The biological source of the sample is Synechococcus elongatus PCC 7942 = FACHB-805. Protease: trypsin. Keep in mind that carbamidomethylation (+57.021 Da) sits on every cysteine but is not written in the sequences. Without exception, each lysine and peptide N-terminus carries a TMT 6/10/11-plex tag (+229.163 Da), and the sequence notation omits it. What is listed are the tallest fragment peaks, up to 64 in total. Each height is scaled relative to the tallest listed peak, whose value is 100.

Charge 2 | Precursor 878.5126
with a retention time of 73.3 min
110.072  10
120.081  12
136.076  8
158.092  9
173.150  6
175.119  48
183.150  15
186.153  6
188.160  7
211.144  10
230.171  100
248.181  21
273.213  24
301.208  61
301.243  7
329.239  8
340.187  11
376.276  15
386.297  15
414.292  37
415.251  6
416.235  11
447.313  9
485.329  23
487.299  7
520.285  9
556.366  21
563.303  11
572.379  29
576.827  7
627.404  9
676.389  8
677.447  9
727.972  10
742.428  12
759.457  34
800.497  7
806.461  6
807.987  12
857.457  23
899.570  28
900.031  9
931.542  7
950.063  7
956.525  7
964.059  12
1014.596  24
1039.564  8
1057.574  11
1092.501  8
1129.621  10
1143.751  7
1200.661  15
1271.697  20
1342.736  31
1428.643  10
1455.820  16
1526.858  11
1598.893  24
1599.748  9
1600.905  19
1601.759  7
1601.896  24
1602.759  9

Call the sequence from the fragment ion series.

The 2+ precursor at m/z 878.5126 corresponds to a neutral mass of 1755.011 Da.

y series, C-terminal end first, starting from the mass of water plus a proton (19.018):
y1 175.119: +156.101 = R
y(n) 487.299: +312.180 = an unassigned stretch
y(n) 800.497: +313.198 = an unassigned stretch
y(n) 899.570: +99.073 = V
y(n) 1014.596: +115.026 = D
y(n) 1129.621: +115.025 = D
y(n) 1200.661: +71.040 = A
y(n) 1271.697: +71.036 = A
y(n) 1342.736: +71.039 = A
y(n) 1455.820: +113.084 = L/I
Gap from the last y ion to MH+: 300.20 = A with the terminal +229.16

b ions in order from the N-terminus, measured from a proton (1.007):
b1 301.208: +300.201 = A with the terminal +229.16
b2 414.292: +113.084 = L/I
b3 485.329: +71.037 = A
b4 556.366: +71.037 = A
b5 627.404: +71.038 = A
b6 742.428: +115.024 = D
b7 857.457: +115.029 = D
b8 956.525: +99.068 = V
b9 1057.574: +101.049 = T

b 1057.574 plus y 487.299 differs from the neutral mass plus two protons by 212.15 = a gap that could be L/I + V

These singly charged ions give only part of the sequence: ALAAADDVT(212.15 Da)(312.180 Da)R. Mass does not tell L from I, so L stands for either.

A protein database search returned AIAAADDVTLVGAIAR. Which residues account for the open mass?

LV accounts for the 212.15 gap (calc. 212.152).
GAIA accounts for the 312.180 gap (calc. 312.180).
Its calculated mass is 1755.009 Da, and the precursor gives 1755.011.

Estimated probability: 99%
Fragment ions: 230.17 [whole tag] | 301.21 [b1] | 175.12 [y1] | 414.29 [b2] | 1342.74 [y14] | 899.57 [y9] | 1014.60 [y10] | 273.21 [a1] | 857.46 [b7] | 485.33 [b3] | 556.37 [b4] | 1271.70 [y13] | 1455.82 [y15] | 386.30 [a2] | 1200.66 [y12] | 742.43 [b6] | 1057.57 [b9] | 1129.62 [y11] | 158.09 [y1-NH3] | 627.40 [b5] | 1039.56 [b9-H2O] | 800.50 [y8] | 487.30 [y5] | 956.53 [b8]